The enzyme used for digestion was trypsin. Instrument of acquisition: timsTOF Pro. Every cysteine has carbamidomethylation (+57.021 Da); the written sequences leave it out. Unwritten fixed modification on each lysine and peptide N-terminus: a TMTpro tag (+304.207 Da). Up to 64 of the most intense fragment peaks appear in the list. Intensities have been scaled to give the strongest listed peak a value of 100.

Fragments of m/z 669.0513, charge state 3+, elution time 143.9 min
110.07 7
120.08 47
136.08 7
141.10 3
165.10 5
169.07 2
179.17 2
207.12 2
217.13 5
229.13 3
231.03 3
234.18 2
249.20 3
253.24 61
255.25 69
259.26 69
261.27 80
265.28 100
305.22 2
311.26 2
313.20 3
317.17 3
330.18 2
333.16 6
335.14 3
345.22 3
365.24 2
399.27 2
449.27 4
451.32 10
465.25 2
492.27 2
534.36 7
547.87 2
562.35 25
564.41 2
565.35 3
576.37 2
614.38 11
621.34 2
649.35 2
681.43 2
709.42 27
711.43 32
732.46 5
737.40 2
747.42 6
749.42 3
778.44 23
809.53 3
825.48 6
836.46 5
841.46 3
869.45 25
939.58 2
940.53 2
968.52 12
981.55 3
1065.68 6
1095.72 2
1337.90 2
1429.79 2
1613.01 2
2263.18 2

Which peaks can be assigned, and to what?
immonium F (120.08), y3 (711.43), b4 (709.42), b3 (562.35), b5 (869.45), b6 (968.52), y2 (614.38), y1 (451.32), immonium Y (136.08), a3 (534.36), y4 (825.48), b2 (449.27), a5 (841.46), a6 (940.53)

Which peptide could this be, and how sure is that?
SGLFCVVINPYK (99%)

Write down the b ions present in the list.
b2, b3, b4, b5 and b6.